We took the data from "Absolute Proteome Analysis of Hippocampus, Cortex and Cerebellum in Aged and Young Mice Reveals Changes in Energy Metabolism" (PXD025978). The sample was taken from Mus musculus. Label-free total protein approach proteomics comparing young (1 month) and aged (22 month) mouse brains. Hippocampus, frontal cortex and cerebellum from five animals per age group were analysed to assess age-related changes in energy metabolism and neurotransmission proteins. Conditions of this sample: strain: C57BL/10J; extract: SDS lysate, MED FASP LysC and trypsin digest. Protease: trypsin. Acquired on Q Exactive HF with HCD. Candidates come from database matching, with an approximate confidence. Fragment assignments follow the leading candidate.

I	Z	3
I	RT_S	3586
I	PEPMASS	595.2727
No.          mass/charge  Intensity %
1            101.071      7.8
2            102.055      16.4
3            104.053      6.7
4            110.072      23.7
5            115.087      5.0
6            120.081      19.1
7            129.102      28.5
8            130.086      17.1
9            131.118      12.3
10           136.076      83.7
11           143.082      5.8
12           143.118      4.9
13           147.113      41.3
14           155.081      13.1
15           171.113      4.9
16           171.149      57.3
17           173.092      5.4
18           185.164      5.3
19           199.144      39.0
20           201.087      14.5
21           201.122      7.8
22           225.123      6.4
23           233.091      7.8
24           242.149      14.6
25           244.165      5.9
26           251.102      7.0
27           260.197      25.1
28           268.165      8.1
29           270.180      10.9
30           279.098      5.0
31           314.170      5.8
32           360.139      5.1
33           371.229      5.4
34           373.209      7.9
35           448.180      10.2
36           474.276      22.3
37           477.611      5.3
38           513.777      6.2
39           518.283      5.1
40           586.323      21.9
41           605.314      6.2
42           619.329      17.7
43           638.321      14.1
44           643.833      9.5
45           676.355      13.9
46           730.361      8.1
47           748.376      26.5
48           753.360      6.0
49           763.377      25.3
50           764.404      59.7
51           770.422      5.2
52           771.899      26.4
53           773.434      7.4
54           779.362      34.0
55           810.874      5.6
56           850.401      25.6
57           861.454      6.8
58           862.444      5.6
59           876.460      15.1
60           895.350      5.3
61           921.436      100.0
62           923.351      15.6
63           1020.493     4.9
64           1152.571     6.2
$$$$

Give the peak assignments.
- 147.113: y1 +K
- 260.197: y2 +L
- 518.283: y4 +EE
- 619.329: y5 +T
- 748.376: y6 +E
- 861.454: y7 +I
- 1152.571: y10 +SGF
- 753.360: y13^2+ +TDH
- 810.874: y14^2+ +D
- 279.098: b2 +YD
- 360.139: b6^2+
- 923.351: b8 +GF
- 129.102: y1-H2O
- 130.086: y1-NH3
- 371.229: y3-H2O
- 730.361: y6-H2O
- 251.102: a2
- 102.055: immonium E
- 110.072: immonium H
- 120.081: immonium F
- 136.076: immonium Y

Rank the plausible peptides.
YDTDHSGFIETEELK
How sure: 99%